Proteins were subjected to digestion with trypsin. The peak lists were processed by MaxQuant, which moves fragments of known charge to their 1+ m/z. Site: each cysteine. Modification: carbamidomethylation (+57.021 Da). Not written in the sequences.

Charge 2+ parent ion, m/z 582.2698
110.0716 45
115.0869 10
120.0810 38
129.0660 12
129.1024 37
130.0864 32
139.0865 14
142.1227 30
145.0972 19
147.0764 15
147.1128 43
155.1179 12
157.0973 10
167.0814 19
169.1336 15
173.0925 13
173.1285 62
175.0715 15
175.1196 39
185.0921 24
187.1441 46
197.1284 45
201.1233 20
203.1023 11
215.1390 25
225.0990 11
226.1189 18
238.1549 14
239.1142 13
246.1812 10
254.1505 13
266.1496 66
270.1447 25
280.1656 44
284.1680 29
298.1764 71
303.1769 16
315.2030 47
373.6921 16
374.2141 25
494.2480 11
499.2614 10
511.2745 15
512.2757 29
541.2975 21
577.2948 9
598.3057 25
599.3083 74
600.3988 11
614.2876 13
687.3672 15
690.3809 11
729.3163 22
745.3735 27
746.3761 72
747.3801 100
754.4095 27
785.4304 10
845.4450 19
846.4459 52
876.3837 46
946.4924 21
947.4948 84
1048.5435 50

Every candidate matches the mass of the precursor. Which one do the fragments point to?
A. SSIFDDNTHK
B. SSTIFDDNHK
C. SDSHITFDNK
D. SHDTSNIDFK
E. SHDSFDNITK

Best fit: A
Matching the b and y ions to the spectrum gives 7 for A, 3 for B, 1 for C, 2 for D and 2 for E.

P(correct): 99%
Peak annotations:
147.1128  y1
284.1680  y2
499.2614  y4
614.2876  y5
729.3163  y6
876.3837  y7
175.0715  b2
129.1024  y1-H2O
130.0864  y1-NH3
270.1447  b3-H2O
147.0764  a2
110.0716  immonium H
120.0810  immonium F